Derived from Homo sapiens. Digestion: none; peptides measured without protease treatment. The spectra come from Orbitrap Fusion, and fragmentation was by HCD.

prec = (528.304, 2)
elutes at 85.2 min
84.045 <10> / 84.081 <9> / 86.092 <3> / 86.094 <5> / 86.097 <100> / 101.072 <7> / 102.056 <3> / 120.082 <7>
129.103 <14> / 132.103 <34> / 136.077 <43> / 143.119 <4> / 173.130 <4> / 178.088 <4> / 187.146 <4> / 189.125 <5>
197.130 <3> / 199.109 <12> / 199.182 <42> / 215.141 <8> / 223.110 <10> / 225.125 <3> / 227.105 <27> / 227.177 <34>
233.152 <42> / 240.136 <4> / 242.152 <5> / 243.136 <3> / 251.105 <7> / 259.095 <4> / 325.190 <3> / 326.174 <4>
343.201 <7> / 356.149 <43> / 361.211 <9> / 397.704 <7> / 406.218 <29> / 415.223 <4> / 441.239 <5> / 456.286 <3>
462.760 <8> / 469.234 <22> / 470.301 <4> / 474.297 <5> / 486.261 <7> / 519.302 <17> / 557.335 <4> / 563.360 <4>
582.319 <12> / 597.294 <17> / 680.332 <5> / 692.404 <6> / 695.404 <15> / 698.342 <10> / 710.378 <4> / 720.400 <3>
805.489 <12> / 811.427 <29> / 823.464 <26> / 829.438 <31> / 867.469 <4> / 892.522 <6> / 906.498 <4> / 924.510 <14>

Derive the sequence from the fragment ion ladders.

Precursor record: m/z 528.304 | charge 2+ | neutral mass 1054.593 Da.

The y-ion series, read from the C-terminus, with a start of 19.018 (water plus a proton):
y1 132.103: +113.085 = L/I
y2 233.152: +101.049 = T
y3 361.211: +128.059 = Q
y4 474.297: +113.086 = L/I
y? 829.438: +355.141 = a stretch that the mass alone does not identify
What is left from the last y ion to MH+: 226.16 = tentatively L/I + L/I

b ladder (N-terminus first), start = proton (1.007):
b2 227.177: +226.170 = tentatively L/I + L/I
b? 582.319: +355.142 = a stretch that the mass alone does not identify
b? 695.404: +113.085 = L/I
b? 823.464: +128.060 = Q
b? 924.510: +101.046 = T
Mass difference, last b ion to MH+ minus H2O: 113.08 = L/I

From these steps alone: [gap 226.170][gap 355.142]LQTL. Read L as L or I.

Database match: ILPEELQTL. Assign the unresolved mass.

IL weighs 226.168, for the gap of 226.170.
PEE weighs 355.138, for the gap of 355.142.
Peptide mass: 1054.591 Da (calculated).

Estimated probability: 0.99
Peak labels:
84.045: imm E-H2O
86.097: imm L/I
101.072: imm Q
102.056: imm E
132.103: y1
199.109: PE-CO internal
199.182: a2
215.141: y2-H2O
225.125: EL-H2O internal
227.105: PE internal
227.177: b2
233.152: y2
242.152: LQ internal
243.136: EL internal
259.095: EE internal
343.201: y3-H2O
356.149: PEE internal
361.211: y3
456.286: y4-H2O
469.234: LPEE internal
474.297: y4
519.302: p-H2O^2
582.319: b5
597.294: PEELQ internal
695.404: b6
698.342: PEELQT internal
811.427: y7-H2O
823.464: b7
829.438: y7
906.498: b8-H2O
924.510: b8
Probable co-eluting peptide: YSLEKVFGI (2+), giving y2 189.125, b2 251.105, y5 563.360, y6 692.404, b6 720.400, y7 805.489, b7 867.469, y8 892.522